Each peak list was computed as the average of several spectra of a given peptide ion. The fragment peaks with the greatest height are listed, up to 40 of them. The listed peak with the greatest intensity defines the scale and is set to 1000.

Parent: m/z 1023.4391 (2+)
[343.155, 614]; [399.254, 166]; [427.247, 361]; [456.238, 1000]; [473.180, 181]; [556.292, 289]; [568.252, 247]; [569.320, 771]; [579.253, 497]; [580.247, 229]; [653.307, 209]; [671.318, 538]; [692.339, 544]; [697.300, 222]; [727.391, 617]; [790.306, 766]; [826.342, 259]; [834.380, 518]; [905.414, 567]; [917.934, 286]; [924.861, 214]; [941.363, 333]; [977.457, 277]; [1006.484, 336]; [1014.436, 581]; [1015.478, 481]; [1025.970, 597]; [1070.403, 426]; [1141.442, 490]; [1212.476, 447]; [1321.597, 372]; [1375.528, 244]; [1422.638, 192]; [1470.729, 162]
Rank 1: VVDLEDYAAEDEEYEEK, probability 99%
PTMs: none
Share of listed intensity explained: 39%
Cleavages seen: 10 of 16
Order not shown by the fragments: V1-L4, Y14-K17
Fragment annotation:
568.252 → y4
697.300 → y5
826.342 → y6
941.363 → y7
1070.403 → y8
1141.442 → y9
1212.476 → y10
1375.528 → y11
427.247 → b4
556.292 → b5
671.318 → b6
834.380 → b7
905.414 → b8
653.307 → b6-18
399.254 → a4
473.180 → int(DLED)

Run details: Taxonomy: Zea mays. The spectra were recorded with CID fragmentation.